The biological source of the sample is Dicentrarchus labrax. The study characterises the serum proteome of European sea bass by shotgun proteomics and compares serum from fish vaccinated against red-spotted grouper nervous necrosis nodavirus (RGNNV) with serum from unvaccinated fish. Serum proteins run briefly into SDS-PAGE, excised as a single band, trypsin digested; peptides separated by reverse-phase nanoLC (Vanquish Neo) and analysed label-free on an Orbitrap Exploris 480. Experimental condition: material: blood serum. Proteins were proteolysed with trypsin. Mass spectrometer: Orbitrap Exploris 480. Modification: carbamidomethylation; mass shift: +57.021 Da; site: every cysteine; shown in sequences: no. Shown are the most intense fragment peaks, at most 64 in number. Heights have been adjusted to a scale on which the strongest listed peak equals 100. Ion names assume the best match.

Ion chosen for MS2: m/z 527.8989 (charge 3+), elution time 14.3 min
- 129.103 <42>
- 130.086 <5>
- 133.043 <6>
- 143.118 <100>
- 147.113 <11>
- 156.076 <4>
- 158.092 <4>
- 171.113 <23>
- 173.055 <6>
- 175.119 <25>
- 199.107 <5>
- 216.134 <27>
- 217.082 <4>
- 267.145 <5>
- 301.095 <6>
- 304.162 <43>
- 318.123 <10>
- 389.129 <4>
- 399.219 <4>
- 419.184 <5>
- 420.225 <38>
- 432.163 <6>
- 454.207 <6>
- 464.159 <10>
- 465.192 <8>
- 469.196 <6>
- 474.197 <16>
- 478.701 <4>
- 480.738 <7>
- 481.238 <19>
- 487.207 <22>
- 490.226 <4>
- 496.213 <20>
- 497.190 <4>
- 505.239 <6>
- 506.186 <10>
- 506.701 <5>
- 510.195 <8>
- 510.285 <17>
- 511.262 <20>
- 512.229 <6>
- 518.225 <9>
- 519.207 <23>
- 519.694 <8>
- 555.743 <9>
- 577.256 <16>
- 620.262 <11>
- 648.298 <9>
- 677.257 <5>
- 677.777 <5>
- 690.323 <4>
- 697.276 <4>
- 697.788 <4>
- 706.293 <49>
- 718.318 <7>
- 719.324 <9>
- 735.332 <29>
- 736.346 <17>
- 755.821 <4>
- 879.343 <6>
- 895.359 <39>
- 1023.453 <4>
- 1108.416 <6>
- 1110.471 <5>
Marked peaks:
m/z 133.043: Imm-C(cam)
m/z 143.118: a2
m/z 158.092: y1-NH3
m/z 171.113: b2
m/z 173.055: int(GD)
m/z 175.119: y1
m/z 216.134: int(SK)
m/z 217.082: int(ES)
m/z 304.162: y2
m/z 389.129: int(GDES)
m/z 419.184: y3
m/z 490.226: y4
m/z 512.229: y9++
m/z 555.743: y10++
m/z 577.256: y5
m/z 620.262: y11++
m/z 648.298: y6
m/z 677.777: y12++
m/z 697.276: y13-H2O++
m/z 697.788: y13-NH3++
m/z 706.293: y13++
m/z 735.332: y7
m/z 755.821: y14++
m/z 895.359: y8
m/z 1023.453: y9
m/z 1110.471: y10
Interpretation: AVGDESKCSASADER
Estimated confidence: 0.99
Modified residues: only the fixed ones
Calculated monoisotopic mass: 1580.6737 Da
Matched intensity: 52%
Backbone bonds with an ion: 14 of 14
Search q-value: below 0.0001
Observed mass: 1580.675 Da